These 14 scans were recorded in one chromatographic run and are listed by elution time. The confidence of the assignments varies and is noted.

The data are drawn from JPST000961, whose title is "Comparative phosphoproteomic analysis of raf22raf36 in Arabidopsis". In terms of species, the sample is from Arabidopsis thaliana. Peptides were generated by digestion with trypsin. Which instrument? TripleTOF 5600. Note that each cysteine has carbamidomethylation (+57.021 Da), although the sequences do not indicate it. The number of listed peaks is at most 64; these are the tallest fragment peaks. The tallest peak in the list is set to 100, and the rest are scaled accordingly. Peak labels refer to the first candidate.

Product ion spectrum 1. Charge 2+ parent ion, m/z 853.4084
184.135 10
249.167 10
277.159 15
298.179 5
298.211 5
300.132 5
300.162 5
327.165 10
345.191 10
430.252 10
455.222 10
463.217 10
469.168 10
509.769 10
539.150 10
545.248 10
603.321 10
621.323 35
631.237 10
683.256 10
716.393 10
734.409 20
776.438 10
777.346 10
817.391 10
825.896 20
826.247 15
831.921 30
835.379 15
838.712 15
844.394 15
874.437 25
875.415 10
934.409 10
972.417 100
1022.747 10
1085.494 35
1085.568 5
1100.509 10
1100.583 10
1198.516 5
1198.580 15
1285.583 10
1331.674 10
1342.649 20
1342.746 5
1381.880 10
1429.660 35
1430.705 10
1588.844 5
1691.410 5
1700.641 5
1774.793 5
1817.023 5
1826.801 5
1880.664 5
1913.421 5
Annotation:
972.417  y8
1085.494  y9
1198.580  y10
1285.583  y11
1342.649  y12
1429.660  y13
277.159  b2
621.323  b6
734.409  b7
874.437  y8-H3PO4
1100.583  y10-H3PO4
1331.674  y13-H3PO4
603.321  b6-H2O
716.393  b7-H2O
844.394  precursor-H2O(2+)
Proposed peptide: YLSGSIIPESTFS(ph)PK
How sure: medium
Also possible: YLSGSIIPES(ph)TFSPK (very low); YLSGSIIPEST(ph)FSPK (very low)

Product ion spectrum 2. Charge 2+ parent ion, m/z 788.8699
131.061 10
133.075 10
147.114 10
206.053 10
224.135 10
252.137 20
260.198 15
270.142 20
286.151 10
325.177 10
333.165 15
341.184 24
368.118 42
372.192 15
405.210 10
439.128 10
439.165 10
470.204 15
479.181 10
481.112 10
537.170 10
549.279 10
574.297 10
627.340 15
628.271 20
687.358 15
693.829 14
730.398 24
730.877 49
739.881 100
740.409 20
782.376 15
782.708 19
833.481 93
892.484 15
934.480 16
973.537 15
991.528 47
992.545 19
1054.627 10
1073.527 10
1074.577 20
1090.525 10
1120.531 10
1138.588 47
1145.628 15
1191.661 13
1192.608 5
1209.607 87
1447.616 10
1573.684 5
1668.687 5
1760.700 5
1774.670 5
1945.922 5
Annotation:
147.114  y1
260.198  y2
833.481  y7
991.528  y9
1138.588  y10
1209.607  y11
368.118  b3
439.165  b4
973.537  y9-H2O
1145.628  y11-CH4SO
1192.608  y11-NH3
270.142  b3-H3PO4
341.184  b4-H3PO4
1090.525  b11-H3PO4
739.881  precursor-H3PO4(2+)
Proposed peptide: S(ph)SIAM(ox)GTPSFLELK
How sure: medium
Also possible: SS(ph)IAM(ox)GTPSFLELK (very low)

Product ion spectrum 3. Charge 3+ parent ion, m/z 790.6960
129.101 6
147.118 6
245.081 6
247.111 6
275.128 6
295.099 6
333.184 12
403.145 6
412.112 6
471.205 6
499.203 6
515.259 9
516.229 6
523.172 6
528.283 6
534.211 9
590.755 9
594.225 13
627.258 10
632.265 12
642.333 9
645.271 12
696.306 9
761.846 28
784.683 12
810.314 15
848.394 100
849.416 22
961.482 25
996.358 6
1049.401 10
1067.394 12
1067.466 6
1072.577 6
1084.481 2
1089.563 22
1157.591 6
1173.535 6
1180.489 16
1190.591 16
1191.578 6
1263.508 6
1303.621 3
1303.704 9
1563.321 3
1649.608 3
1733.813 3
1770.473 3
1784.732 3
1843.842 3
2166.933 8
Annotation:
848.394  y8
961.482  y9
1089.563  y10
1190.591  y11
247.111  b2
594.225  b5
810.314  b7
996.358  b9
1067.394  b10
1180.489  b11
2166.933  b20
129.101  y1-H2O
1049.401  b10-H2O
1263.508  b12-H2O
784.683  precursor-H2O(3+)
403.145  SEAD internal
Proposed peptide: VM(ox)AM(ox)ESEADALTQIGTDELEGK
How sure: fairly high
Formula: C96H160N24O41S2
Error: +2.0 ppm
Bond coverage: 10 of 21
Stretches of unproven order: V1-M2, A3-E5, S6-E7, A8-D9, G15-E20, G21-K22

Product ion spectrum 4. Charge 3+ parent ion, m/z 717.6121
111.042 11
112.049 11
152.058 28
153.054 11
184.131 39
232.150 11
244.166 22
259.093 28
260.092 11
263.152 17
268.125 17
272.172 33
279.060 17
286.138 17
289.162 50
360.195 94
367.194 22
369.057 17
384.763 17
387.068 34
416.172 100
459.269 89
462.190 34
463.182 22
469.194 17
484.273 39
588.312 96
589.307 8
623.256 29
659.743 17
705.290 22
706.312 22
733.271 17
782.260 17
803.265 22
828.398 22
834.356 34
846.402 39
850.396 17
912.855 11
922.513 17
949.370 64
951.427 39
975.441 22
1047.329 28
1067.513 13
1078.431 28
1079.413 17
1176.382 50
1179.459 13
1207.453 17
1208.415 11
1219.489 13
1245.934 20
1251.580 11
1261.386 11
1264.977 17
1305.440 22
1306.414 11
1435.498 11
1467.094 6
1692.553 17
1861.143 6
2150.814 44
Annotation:
289.162  y3
360.195  y4
459.269  y5
588.312  y6
846.402  y8
975.441  y9
1219.489  y11
803.265  b6
1047.329  b8
1176.382  b9
1305.440  b10
782.260  b12(2+)
1692.553  b13
828.398  y8-H2O
705.290  b6-H3PO4
949.370  b8-H3PO4
1207.453  b10-H3PO4
733.271  b12-H3PO4(2+)
2150.814  precursor
259.093  EE internal
Proposed peptide: S(ph)NRYSDEDEEEEEVAGGR
How sure: medium
Also possible: SNRYS(ph)DEDEEEEEVAGGR (very low)

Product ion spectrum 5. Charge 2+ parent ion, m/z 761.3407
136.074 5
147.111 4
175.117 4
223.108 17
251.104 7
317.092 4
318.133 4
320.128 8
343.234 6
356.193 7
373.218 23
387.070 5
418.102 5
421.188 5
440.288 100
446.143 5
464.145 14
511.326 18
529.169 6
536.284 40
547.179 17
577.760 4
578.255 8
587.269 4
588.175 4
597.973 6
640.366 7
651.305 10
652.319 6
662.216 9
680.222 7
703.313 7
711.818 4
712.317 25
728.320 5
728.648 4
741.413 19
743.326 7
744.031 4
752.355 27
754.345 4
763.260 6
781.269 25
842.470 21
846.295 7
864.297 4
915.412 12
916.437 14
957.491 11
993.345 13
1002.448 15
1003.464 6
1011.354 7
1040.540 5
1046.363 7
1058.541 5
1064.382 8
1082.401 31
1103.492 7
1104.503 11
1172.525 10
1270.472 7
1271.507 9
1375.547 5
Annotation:
147.111  y1
440.288  y4
511.326  y5
754.345  y6
1011.354  b8
1082.401  b9
1375.547  b12
993.345  b8-H2O
1064.382  b9-H2O
136.074  imm. Y
Proposed peptide: AFSDM(ox)SLY(ph)AVPPK
How sure: low
Also possible: AFSDM(ox)SLY(ph)APVPK (very low)

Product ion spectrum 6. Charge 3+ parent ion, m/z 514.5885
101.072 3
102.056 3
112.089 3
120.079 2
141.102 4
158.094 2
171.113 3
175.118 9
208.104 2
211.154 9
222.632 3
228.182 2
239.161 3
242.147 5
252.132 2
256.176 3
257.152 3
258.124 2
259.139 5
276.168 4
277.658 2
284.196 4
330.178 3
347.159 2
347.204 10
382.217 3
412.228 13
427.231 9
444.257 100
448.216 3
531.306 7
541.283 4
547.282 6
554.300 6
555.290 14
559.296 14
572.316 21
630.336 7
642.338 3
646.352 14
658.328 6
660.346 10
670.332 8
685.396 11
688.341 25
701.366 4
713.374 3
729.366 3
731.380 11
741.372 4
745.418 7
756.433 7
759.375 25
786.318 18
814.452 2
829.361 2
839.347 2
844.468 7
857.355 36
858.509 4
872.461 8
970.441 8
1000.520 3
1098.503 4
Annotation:
175.118  y1
276.168  y2
347.204  y3
444.257  y4
222.632  y4(2+)
572.316  y5
685.396  y6
756.433  y7
256.176  b2
786.318  b6
857.355  b7
970.441  b8
1098.503  b9
158.094  y1-NH3
259.139  y2-NH3
330.178  y3-NH3
427.231  y4-NH3
554.300  y5-H2O
555.290  y5-NH3
277.658  y5-H2O(2+)
120.079  b2-NH3(2+)
412.228  b4-H3PO4
559.296  b5-H3PO4
688.341  b6-H3PO4
759.375  b7-H3PO4
839.347  b7-H2O
872.461  b8-H3PO4
1000.520  b9-H3PO4
228.182  a2
829.361  a7
101.072  imm. Q
102.056  imm. E
Proposed peptide: RVS(ph)SFEALQPATR
How sure: low
Also possible: RVSS(ph)FEALQPATR (low)

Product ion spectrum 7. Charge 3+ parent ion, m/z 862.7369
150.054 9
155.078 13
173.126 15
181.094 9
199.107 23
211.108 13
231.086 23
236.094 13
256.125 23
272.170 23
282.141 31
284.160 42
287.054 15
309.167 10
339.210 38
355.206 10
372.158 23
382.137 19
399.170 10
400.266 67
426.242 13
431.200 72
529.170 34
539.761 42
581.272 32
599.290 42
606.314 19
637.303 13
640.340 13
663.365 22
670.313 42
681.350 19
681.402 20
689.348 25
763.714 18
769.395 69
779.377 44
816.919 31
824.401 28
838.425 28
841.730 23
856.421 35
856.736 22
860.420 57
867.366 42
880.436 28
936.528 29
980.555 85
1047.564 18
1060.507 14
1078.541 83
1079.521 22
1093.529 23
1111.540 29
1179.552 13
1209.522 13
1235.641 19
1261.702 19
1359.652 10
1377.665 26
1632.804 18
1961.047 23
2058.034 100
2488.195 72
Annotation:
400.266  y3
581.272  y4
779.377  y6
880.436  y7
1078.541  y9
539.761  y9(2+)
1377.665  y12
689.348  y12(2+)
1632.804  y15
816.919  y15(2+)
860.420  y16(2+)
2058.034  y20
382.137  b3
529.170  b4
867.366  b8
1209.522  b12
282.141  y4-H2O(2+)
681.402  y6-H3PO4
980.555  y9-H3PO4
1060.507  y9-H2O
1359.652  y12-H2O
284.160  b3-H3PO4
431.200  b4-H3PO4
599.290  b6-H3PO4
670.313  b7-H3PO4
769.395  b8-H3PO4
856.421  b9-H3PO4
1111.540  b12-H3PO4
856.736  precursor-H2O(3+)
199.107  TP internal
Proposed peptide: S(ph)LTM(ox)PAAVSPGTPTTPTTPTT(ph)PRK
How sure: fairly high
Formula: C104H178N28O42P2S
Error: +1.5 ppm
Bond coverage: 10 of 23
Stretches of unproven order: S1-T3, P5-V8, P10-T12, P13-T15, P16-T17, P19-T20, P22-K24

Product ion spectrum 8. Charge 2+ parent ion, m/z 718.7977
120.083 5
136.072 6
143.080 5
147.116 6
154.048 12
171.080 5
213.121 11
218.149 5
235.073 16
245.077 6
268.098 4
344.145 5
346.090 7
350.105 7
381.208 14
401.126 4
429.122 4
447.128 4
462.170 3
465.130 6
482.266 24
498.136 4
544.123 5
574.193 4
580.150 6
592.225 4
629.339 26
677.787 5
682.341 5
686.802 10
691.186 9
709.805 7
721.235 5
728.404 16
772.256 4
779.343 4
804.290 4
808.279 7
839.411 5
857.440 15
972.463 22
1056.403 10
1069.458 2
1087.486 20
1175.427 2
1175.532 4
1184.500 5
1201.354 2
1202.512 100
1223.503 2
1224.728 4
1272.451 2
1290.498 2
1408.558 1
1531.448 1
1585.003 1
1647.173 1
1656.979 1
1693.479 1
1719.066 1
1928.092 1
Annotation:
218.149  y2
381.208  y3
482.266  y4
629.339  y5
728.404  y6
857.440  y7
972.463  y8
1087.486  y9
1202.512  y10
235.073  b2
350.105  b3
465.130  b4
580.150  b5
808.279  b7
1056.403  b9
1290.498  b11
1184.500  y10-H2O
691.186  b6-H2O
1272.451  b11-H2O
686.802  precursor-CH4SO(2+)
709.805  precursor-H2O(2+)
245.077  DE internal
344.145  DEV internal
346.090  DDD internal
120.083  imm. F
Proposed peptide: SM(ox)DDDEVFTYAK
How sure: high
Formula: C61H89N13O25S
Error: -0.3 ppm
Bond coverage: 10 of 11
Stretches of unproven order: S1-M2

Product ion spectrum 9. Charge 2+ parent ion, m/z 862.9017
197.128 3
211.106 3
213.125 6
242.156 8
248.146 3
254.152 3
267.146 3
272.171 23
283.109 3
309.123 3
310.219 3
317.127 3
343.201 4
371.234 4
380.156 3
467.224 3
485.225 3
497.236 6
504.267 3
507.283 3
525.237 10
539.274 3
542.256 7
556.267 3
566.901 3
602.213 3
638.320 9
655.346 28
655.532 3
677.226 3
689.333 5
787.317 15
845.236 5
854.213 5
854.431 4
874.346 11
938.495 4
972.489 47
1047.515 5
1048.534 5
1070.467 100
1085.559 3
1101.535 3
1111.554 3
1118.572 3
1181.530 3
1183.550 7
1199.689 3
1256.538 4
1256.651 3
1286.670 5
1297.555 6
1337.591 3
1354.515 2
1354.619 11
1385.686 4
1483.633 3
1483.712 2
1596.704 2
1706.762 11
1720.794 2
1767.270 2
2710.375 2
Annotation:
272.171  y2
787.317  y6
874.346  y7
1070.467  y9
1183.550  y10
1354.619  y12
542.256  b6
655.346  b7
938.495  b10
689.333  y6-H3PO4
972.489  y9-H3PO4
1256.651  y12-H3PO4
1337.591  y12-NH3
1385.686  y13-H3PO4
525.237  b6-NH3
638.320  b7-NH3
197.128  PV internal
Proposed peptide: AAVEGNLPVSGQYS(ph)PR
How sure: fairly high
Formula: C71H114N21O27P
Error: -2.4 ppm
Bond coverage: 6 of 15
Stretches of unproven order: A1-E4, G5-N6, P8-V9, G11-S14, P15-R16

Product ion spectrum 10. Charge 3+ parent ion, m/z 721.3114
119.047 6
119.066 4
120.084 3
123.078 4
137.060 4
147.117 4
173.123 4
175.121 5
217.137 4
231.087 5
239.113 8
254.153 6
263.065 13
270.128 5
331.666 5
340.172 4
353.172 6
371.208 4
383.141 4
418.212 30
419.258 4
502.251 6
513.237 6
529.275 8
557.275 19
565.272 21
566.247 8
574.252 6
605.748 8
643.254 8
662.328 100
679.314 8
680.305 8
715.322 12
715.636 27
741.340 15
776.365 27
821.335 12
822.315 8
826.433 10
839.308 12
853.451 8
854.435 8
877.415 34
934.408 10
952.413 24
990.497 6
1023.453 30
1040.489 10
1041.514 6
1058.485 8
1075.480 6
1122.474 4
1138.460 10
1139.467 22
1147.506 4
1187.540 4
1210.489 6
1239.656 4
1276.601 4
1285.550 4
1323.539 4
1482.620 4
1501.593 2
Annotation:
175.121  y1
418.212  y4
565.272  y5
662.328  y6
331.666  y6(2+)
776.365  y7
877.415  y8
1139.467  y10
952.413  b8
1023.453  b9
1138.460  b10
643.254  b11(2+)
1075.480  y10-CH4SO
1122.474  y10-NH3
557.275  b5-H3PO4
741.340  b7-H3PO4
821.335  b7-H2O
822.315  b7-NH3
854.435  b8-H3PO4
934.408  b8-H2O
1040.489  b10-H3PO4
1187.540  b11-H3PO4
1482.620  b13-H2O
715.322  precursor-H2O(3+)
715.636  precursor-NH3(3+)
Proposed peptide: RTTS(ph)EPSLADM(ox)TNPFGGER
How sure: low
Also possible: RTT(ph)SEPSLADM(ox)TNPFGGER (very low); RT(ph)TSEPSLADM(ox)TNPFGGER (very low)

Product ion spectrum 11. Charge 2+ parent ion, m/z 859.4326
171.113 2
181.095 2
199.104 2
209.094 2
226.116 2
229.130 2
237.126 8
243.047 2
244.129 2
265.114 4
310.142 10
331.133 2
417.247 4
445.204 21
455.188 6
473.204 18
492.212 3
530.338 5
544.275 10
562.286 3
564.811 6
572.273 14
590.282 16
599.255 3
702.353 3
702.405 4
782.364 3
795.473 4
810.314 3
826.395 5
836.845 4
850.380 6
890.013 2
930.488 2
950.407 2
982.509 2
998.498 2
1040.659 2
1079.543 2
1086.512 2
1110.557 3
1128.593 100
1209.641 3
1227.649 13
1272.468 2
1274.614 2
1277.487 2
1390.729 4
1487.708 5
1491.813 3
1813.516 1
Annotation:
417.247  y4
530.338  y5
930.488  y9
1128.593  y11
1227.649  y12
1390.729  y13
590.282  b5
1209.641  y12-H2O
209.094  b2-H2O
310.142  b3-H2O
473.204  b4-H2O
572.273  b5-H2O
998.498  b9-H2O
199.104  a2
562.286  a5
Proposed peptide: EPTYVPTEVGDINGVK
How sure: fairly high
Formula: C76H120N18O27
Error: -3.7 ppm
Bond coverage: 6 of 15
Stretches of unproven order: E1-T3, P6-T7, E8-D11, N13-K16

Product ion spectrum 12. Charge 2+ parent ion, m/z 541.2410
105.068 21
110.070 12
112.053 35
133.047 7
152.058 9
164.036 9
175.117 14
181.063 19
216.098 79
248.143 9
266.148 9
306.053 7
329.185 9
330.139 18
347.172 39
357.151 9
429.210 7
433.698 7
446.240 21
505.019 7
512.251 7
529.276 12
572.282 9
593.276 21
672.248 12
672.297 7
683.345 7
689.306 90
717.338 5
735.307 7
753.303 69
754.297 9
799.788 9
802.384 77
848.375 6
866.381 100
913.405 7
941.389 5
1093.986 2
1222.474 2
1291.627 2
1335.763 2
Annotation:
175.117  y1
347.172  y3
446.240  y4
593.276  y5
753.303  y6
866.381  y7
433.698  y7(2+)
216.098  b2
329.185  b3
735.307  b6
330.139  y3-NH3
429.210  y4-NH3
529.276  y5-CH4SO
689.306  y6-CH4SO
848.375  y7-H2O
Proposed peptide: SQICM(ox)VGDR
How sure: high
Formula: C41H72N14O16S2
Error: -1.6 ppm
Bond coverage: 6 of 8
Stretches of unproven order: S1-Q2, G7-D8

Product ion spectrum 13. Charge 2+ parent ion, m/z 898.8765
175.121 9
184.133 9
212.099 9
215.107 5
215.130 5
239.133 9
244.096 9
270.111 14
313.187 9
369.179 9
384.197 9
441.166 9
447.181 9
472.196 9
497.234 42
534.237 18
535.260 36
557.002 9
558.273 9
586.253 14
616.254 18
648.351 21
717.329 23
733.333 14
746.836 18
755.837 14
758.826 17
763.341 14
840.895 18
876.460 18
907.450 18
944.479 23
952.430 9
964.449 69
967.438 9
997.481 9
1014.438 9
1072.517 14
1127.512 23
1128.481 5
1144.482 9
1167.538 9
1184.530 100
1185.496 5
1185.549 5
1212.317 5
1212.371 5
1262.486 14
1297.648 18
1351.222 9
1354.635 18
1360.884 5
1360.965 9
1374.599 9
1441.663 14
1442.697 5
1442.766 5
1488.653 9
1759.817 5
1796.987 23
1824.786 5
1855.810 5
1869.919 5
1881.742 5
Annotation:
175.121  y1
535.260  y4
648.351  y5
964.449  y9
1127.512  y10
1184.530  y11
1354.635  y13
1441.663  y14
1262.486  b13
755.837  y15-H2O(2+)
Proposed peptide: T(ph)SSSGIGYGGSDISSWR
How sure: very low
Also possible: TS(ph)SSGIGYGGSDISSWR (very low); TSS(ph)SGIGYGGSDISSWR (very low); TSSS(ph)GIGYGGSDISSWR (very low)

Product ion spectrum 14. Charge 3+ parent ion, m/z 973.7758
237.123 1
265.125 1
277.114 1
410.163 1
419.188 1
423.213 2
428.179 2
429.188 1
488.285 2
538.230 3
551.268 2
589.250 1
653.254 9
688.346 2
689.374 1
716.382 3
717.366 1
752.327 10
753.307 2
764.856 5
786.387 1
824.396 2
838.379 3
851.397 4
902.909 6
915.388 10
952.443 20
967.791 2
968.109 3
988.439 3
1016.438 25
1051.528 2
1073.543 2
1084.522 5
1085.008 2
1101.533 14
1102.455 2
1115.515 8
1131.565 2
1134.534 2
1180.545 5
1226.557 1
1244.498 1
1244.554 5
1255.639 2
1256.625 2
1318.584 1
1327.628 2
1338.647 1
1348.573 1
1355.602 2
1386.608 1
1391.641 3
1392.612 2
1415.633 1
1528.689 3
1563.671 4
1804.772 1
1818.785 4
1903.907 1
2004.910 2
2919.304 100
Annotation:
538.230  y4
653.254  y5
752.327  y6
915.388  y7
1016.438  y8
1115.515  y9
1244.554  y10
1391.641  y11
1563.671  y13
1818.785  y16
1102.455  y20(2+)
1180.545  y21(2+)
716.382  b6
1101.533  b10
551.268  b10(2+)
1528.689  b15
764.856  b15(2+)
838.379  b16(2+)
902.909  b17(2+)
1903.907  b18
952.443  b18(2+)
2004.910  b19
1226.557  y10-H2O
1084.522  b10-NH3
1338.647  b13-H2O
1073.543  a10
968.109  precursor-NH3(3+)
2919.304  precursor
428.179  PGTGD internal
Proposed peptide: LPDSFRPSSNPGTGDFEVTYVDDTM(ox)R
How sure: fairly high
Formula: C125H187N33O46S
Error: +0.9 ppm
Bond coverage: 12 of 25
Stretches of unproven order: L1-F5, P7-N10, P11-T13, G14-D15, D23-R26